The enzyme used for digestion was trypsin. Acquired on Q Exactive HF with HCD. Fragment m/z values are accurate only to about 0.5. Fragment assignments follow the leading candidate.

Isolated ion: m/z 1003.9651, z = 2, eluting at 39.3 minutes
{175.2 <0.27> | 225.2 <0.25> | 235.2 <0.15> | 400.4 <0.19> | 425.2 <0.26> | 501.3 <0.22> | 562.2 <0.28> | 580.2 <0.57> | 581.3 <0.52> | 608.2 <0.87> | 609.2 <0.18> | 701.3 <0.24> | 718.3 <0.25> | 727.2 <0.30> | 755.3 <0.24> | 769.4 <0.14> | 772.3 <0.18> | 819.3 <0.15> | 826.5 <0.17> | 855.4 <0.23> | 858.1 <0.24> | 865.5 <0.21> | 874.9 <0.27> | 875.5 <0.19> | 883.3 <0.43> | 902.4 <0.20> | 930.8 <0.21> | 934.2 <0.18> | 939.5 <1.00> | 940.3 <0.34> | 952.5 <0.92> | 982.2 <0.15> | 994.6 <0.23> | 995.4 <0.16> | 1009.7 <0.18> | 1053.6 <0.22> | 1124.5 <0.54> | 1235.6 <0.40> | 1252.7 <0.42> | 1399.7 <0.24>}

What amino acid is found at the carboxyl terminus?
R (arginine).

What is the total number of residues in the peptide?
17 amino acid residues.

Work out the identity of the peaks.
y1 = 175.2, y3 = 425.2, y6 = 718.3, y7 = 855.4, y8 = 952.5, y9 = 1053.6, y10 = 1124.5, y11 = 1252.7, y12 = 1399.7, y14^2 = 826.5, b5 = 608.2, b6 = 755.3, b7 = 883.3, y6-17 = 701.3, y11-17 = 1235.6, y16-18^2 = 939.5, b7-18 = 865.5, a5 = 580.2, a6 = 727.2, b5+i = 609.2

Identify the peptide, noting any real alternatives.
(-17.03)-QMLDHFQATPHHGVYSR, 99%

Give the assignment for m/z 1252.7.
The m/z 1252.7 peak is y11, meaning the last 11 residues (QATPHHGVYSR), charge 1+.

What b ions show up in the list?
b5, b6 and b7.

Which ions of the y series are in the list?
y1, y3, y6, y7, y8, y9, y10, y11, y12 and y14.

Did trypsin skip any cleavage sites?
The peptide contains none.